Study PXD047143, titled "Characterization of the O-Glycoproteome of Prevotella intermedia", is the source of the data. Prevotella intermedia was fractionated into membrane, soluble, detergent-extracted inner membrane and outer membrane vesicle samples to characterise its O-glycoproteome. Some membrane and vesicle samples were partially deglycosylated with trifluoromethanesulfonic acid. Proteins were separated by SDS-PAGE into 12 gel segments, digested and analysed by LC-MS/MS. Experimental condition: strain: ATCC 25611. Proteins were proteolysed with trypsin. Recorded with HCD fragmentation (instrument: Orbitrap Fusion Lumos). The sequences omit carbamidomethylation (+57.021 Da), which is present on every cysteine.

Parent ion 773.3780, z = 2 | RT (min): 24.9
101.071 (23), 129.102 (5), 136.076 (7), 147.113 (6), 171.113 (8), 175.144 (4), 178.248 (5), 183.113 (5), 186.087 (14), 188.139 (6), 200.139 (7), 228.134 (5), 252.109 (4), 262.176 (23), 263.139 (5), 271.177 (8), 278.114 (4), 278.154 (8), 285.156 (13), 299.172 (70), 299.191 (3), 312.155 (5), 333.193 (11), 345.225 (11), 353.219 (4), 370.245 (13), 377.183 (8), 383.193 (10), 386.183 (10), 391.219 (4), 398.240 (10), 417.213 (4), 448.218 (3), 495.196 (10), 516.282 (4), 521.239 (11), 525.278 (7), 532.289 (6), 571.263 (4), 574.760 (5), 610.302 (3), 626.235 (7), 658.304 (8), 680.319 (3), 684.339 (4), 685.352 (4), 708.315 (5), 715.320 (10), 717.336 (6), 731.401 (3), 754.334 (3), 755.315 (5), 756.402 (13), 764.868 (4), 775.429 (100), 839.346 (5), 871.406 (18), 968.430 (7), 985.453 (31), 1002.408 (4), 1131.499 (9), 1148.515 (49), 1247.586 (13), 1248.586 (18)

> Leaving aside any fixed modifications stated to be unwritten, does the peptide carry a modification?
No, none.

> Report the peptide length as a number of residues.
Length: 14 residues.

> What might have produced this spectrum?
IGQVYNVGGHNEMK
Reliability: 99%

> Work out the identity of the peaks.
b3: 299.172
y10: 1148.515
y9: 985.453
immonium Q: 101.071
y11 M+1: 1248.586
y8: 871.406
internal GQ: 186.087
internal GQV: 285.156
y11: 1247.586
b7-H2O: 756.402
a4: 370.245
y4: 521.239
b4: 398.240
y6: 715.320
y10-NH3: 1131.499
y2: 278.154
internal VYN: 377.183
a3: 271.177
y5: 658.304
b2: 171.113
y9-NH3: 968.430
immonium Y: 136.076
internal QV-CO: 200.139
y1: 147.113
y7-NH3: 755.315
internal QV: 228.134
y1-H2O: 129.102
internal VY: 263.139
y10++: 574.760
internal YN: 278.114
internal HN: 252.109
precursor-NH3++: 764.868
internal GQVY: 448.218
y7-H2O: 754.334

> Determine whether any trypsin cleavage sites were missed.
Count: 0.

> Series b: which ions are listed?
b2, b3 and b4.

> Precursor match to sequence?
m/z calculated: 773.3776. Resulting error: +0.6 ppm.

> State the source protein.
dTDP-glucose 4,6-dehydratase (rfbB, A0A2G8IC57), residues 253 to 266.